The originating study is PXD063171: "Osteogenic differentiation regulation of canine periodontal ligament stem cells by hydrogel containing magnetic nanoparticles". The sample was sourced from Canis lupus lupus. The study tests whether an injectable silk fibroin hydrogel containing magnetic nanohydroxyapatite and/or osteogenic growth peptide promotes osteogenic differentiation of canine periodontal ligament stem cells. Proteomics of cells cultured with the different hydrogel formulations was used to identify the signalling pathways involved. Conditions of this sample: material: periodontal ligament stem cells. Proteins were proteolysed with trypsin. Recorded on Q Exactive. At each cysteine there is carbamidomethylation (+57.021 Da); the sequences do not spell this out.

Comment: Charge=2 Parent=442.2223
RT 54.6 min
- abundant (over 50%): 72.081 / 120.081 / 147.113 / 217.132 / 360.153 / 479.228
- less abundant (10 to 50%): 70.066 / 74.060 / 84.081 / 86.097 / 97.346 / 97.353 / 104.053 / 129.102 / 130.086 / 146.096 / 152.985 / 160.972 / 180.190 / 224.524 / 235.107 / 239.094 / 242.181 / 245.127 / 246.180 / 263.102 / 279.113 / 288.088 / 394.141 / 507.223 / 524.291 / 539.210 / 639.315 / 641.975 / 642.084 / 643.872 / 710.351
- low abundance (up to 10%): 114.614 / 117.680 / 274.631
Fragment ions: 360.15 -> b3 | 120.08 -> immonium F | 217.13 -> a2 | 72.08 -> immonium V | 479.23 -> a4 | 147.11 -> y1 | 507.22 -> b4 | 146.10 -> a1 | 84.08 -> immonium K-NH3 | 130.09 -> y1-NH3 | 245.13 -> b2 | 104.05 -> immonium M | 129.10 -> y1-H2O | 263.10 -> int(DF) | 394.14 -> int(DFM) | 639.32 -> y5 | 246.18 -> y2 | 524.29 -> y4 | 235.11 -> int(DF-CO) | 279.11 -> int(FM) | 710.35 -> y6
Likeliest peptide: (+26)-FADFMVK (0.90)
Modifications: an acetaldehyde adduct on the N-terminus
Error: -1.0 ppm
Backbone bonds with an ion: 6 of 6
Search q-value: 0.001
Protein: Glycine--tRNA ligase (GARS1, A0A8C0MSY5)
Protein positions: 248-254
Precursor neutral mass: 882.430 Da
Order taken from the database: none